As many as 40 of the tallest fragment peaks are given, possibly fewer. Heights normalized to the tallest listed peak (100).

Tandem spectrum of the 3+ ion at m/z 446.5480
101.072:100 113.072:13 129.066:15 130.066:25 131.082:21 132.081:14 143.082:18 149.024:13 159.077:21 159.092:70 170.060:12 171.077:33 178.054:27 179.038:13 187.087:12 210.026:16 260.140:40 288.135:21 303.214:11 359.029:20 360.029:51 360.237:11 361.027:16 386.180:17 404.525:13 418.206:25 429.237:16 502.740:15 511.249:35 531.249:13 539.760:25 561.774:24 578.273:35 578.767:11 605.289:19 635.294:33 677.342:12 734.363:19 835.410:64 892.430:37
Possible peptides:
1) [Carbamidomethyl]-ASTWGTVC[Carbamidomethyl]DRK (confidence 0.65)
2) ASTWGTVC[Carbamidomethyl]DRK[Carbamidomethyl] (confidence 0.10)
3) ASTWGTVC[Carbamidomethyl]D[Carbamidomethyl]RK (confidence 0.10)
Same sequence; the site is what is uncertain.
Observed mass: 1336.622 Da
Peak labels, taking the likeliest candidate:
303.214 y2 +RK
578.273 y4 +C[Carbamidomethyl]D
677.342 y5 +V
835.410 y7 +GT
418.206 y7^2
511.249 y8^2 +W
561.774 y9^2 +T
605.289 y10^2 +S
129.066 b1 +[Carbamidomethyl]-A
502.740 y8-NH3^2
101.072 a1
131.082 internal GT-CO
159.077 internal GT
260.140 internal TW-CO
288.135 internal TW
159.092 imm. W

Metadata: organism=Homo sapiens. Cleavage enzyme: trypsin. Peptides were fragmented with HCD.